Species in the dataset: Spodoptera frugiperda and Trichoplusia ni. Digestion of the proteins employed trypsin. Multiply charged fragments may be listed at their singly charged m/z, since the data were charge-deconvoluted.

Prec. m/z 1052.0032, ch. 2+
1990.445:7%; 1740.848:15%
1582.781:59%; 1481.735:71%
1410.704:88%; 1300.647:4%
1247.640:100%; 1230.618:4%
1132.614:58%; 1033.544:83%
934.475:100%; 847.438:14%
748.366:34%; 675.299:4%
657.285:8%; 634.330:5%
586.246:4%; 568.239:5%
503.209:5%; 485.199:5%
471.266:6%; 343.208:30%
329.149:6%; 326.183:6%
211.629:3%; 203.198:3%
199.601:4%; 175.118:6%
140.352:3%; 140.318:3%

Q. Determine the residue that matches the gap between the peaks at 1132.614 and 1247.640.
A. They sit 115.026 apart, and that matches aspartate (D) (residue mass 115.027).

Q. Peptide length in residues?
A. The peptide is 20 residues long.

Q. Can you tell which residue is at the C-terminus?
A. Residue: arginine (R).

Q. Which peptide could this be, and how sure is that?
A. STSSGTTAYDVVSVNYQPAR (99%)

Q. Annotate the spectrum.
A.
175.118 → y1
326.183 → y3-NH3
343.208 → y3
471.266 → y4
503.209 → b6-H2O
634.330 → y5
675.299 → b8-H2O
748.366 → y6
847.438 → y7
934.475 → y8
1033.544 → y9
1132.614 → y10
1230.618 → y11-NH3
1247.640 → y11
1410.704 → y12
1481.735 → y13
1582.781 → y14
1740.848 → y16

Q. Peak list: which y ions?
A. y1, y3, y4, y5, y6, y7, y8, y9, y10, y11, y12, y13, y14 and y16.

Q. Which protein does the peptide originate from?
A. Guanine nucleotide-binding protein-like 1 (LOC113508902, A0A7E5X570, Trichoplusia ni), residues 31 to 50.